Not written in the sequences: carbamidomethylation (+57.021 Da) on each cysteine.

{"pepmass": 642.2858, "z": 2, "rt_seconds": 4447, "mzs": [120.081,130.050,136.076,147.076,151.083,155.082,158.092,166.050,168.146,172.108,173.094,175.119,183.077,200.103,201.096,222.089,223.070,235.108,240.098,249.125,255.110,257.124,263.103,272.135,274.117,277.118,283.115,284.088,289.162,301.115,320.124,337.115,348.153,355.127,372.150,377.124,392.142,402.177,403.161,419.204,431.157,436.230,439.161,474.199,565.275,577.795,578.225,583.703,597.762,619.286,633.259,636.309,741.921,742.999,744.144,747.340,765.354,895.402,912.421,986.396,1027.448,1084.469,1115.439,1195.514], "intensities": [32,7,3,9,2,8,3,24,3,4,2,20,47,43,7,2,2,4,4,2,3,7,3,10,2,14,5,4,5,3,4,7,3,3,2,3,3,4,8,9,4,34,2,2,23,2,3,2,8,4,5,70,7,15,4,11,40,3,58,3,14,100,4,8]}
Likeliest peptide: QQDFEAEFNR [0.99]
Calculated monoisotopic mass: 1282.5578 Da
Precursor error: -0.6 ppm
Intensity explained: 50%
Backbone bonds with an ion: 8 of 9
Cleavage: one end was not made by the enzyme
Peak labels:
120.081 imm F
158.092 y1-NH3
175.119 y1
235.108 int(DF-CO)
240.098 b2-NH3
249.125 int(FE-CO)
257.124 b2
263.103 int(DF)
272.135 y2-NH3
277.118 int(FE)
289.162 y2
348.153 int(FEA)
355.127 b3-NH3
372.150 b3
392.142 int(DFE)
419.204 y3-NH3
436.230 y3
565.275 y4
619.286 y5-NH3
636.309 y5
747.340 y6-H2O
765.354 y6
895.402 y7-NH3
912.421 y7
1027.448 y8

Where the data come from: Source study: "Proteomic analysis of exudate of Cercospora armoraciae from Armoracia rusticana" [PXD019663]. Species of origin: Cercospora armoraciae. Exudate collected after 20 days on PDA; cold acetone precipitation, urea/SDS solubilisation, DTT/iodoacetamide, filter-aided trypsin digestion; nano-LC C18 120 min gradient on Q Exactive, data-dependent HCD MS/MS, label-free. Experimental condition: material: hyphal exudate droplets; medium: potato dextrose agar; time: 20 days growth. The peptides result from digestion with trypsin. MS/MS acquired on Orbitrap Fusion Lumos.